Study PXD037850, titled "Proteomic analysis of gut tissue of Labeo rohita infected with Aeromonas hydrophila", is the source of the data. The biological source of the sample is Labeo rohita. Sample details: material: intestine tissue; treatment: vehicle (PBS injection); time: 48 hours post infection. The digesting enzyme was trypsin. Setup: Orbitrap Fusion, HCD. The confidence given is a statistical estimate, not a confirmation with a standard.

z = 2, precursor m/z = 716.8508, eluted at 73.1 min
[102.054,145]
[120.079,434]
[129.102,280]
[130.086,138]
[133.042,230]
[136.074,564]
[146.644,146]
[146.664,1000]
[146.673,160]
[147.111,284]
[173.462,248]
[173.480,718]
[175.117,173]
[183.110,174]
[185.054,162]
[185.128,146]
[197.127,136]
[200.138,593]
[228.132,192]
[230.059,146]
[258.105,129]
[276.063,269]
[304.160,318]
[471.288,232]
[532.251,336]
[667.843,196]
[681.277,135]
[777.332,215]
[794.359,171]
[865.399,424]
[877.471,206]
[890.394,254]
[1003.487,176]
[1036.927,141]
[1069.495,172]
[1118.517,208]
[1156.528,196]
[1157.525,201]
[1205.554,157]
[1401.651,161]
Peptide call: NLSDLLMNPQC[Carbamidomethyl]K (prob. 99%)
Modified residues: carbamidomethylation on C11
Chemical formula: C59H101N17O20S2
Calculated monoisotopic mass: 1431.6850 Da
Precursor error: +1.4 ppm
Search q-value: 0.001
Measured neutral mass: 1431.687 Da
Order not fixed by the main ion series: N1-L2, M7-N8, P9-C11
Identified fragments:
[102.054,145] <?>
[120.079,434] <?>
[129.102,280] <y1-H2O+>
[130.086,138] <y1-NH3+>
[133.042,230] <Imm-C(cam)>
[136.074,564] <?>
[146.644,146] <?>
[146.664,1000] <?>
[146.673,160] <?>
[147.111,284] <y1+>
[173.462,248] <?>
[173.480,718] <?>
[175.117,173] <?>
[183.110,174] <?>
[185.054,162] <?>
[185.128,146] <?>
[197.127,136] <?>
[200.138,593] <a2+>
[228.132,192] <b2+>
[230.059,146] <?>
[258.105,129] <?>
[276.063,269] <?>
[304.160,318] <?>
[471.288,232] <?>
[532.251,336] <y4+>
[667.843,196] <?>
[681.277,135] <?>
[777.332,215] <y6+>
[794.359,171] <?>
[865.399,424] <?>
[877.471,206] <?>
[890.394,254] <?>
[1003.487,176] <y8+>
[1036.927,141] <?>
[1069.495,172] <?>
[1118.517,208] <y9+>
[1156.528,196] <?>
[1157.525,201] <?>
[1205.554,157] <y10+>
[1401.651,161] <?>